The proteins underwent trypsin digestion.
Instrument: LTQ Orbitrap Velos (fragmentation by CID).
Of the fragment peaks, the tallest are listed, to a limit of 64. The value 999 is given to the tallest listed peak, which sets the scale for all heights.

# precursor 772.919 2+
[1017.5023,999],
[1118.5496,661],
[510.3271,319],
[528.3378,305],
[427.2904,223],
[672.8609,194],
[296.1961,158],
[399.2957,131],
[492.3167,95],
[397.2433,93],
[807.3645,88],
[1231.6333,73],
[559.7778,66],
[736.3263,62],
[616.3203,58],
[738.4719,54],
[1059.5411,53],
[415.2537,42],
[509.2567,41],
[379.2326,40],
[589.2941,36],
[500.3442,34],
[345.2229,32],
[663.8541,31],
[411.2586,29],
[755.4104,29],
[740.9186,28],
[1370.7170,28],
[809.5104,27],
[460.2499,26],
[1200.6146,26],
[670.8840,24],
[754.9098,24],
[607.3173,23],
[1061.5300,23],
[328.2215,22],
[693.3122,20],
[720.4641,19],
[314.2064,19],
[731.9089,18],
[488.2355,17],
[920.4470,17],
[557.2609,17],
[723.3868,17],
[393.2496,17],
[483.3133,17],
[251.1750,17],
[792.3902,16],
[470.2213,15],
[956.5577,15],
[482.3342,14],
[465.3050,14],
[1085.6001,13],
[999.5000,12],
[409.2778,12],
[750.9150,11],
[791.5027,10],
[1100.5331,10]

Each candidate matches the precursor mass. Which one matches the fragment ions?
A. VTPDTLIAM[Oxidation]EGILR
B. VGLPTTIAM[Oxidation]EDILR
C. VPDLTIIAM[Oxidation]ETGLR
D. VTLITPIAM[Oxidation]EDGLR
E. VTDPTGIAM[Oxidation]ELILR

D. Series b and y, matched ions: 3 for A, 3 for B, 4 for C, 21 for D and 3 for E.

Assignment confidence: near certain
Ions assigned: 296.1961 b3-H2O, 314.2064 b3, 328.2215 TLI internal, 345.2229 y3, 399.2957 a4, 409.2778 b4-H2O, 427.2904 b4, 460.2499 y4, 500.3442 a5, 509.2567 y9++, 510.3271 b5-H2O, 528.3378 b5, 559.7778 y10++, 589.2941 y5, 607.3173 y11-H2O++, 616.3203 y11++, 663.8541 y12-H2O++, 672.8609 y12++, 720.4641 b7-H2O, 723.3868 y13++, 736.3263 y6, 738.4719 b7, 740.9186 precursor-CH4SO++, 791.5027 b8-H2O, 807.3645 y7, 809.5104 b8, 920.4470 y8, 1017.5023 y9, 1100.5331 y10-H2O, 1118.5496 y10, 1200.6146 b11, 1231.6333 y11, 1370.7170 b13